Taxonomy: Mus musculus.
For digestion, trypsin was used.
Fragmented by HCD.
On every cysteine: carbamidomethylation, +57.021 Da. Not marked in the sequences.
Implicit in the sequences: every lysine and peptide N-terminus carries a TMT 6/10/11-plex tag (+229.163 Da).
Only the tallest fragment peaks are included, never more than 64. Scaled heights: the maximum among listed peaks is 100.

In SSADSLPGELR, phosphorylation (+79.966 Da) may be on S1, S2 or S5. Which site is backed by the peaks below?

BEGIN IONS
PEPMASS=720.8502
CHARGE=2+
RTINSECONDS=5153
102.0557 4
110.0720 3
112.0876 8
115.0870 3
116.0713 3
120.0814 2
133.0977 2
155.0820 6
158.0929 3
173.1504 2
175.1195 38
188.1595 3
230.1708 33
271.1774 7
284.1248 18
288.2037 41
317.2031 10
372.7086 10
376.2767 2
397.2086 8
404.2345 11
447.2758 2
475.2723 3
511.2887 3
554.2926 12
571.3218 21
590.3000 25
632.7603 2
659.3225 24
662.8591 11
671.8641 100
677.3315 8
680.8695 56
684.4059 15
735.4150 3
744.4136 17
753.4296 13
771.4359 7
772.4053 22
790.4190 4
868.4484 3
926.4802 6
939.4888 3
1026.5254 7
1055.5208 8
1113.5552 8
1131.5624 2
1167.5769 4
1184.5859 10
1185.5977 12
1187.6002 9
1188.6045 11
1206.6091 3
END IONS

Result: site S5, SSADS[+79.9663]LPGELR. The evidence from b2 at 404.2345, b3 at 475.2723 and b4 at 590.3000 fits S5 and not S2. b1 at 317.2031, b2 at 404.2345 and b4 at 590.3000 can be matched with the modification on S5, but not with it on S1.

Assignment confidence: 0.99
Identified fragments:
671.86 → precursor-H3PO4^2
288.20 → y2
175.12 → y1
230.17 → tag ion
590.30 → b4
659.32 → b5-H3PO4
772.41 → b6-H3PO4
571.32 → y5
284.12 → internal-PGE
684.41 → y6
753.43 → y7-H3PO4
554.29 → y5-NH3
404.23 → b2
317.20 → b1
397.21 → internal-LPGE
1055.52 → b9-H3PO4
112.09 → R-NH3 immonium
271.18 → y2-NH3
1026.53 → y10-H3PO4
155.08 → internal-PG
926.48 → b8-H3PO4
102.06 → E immonium
158.09 → y1-NH3
939.49 → y9-H3PO4
475.27 → b3
868.45 → y8-H3PO4
447.28 → a3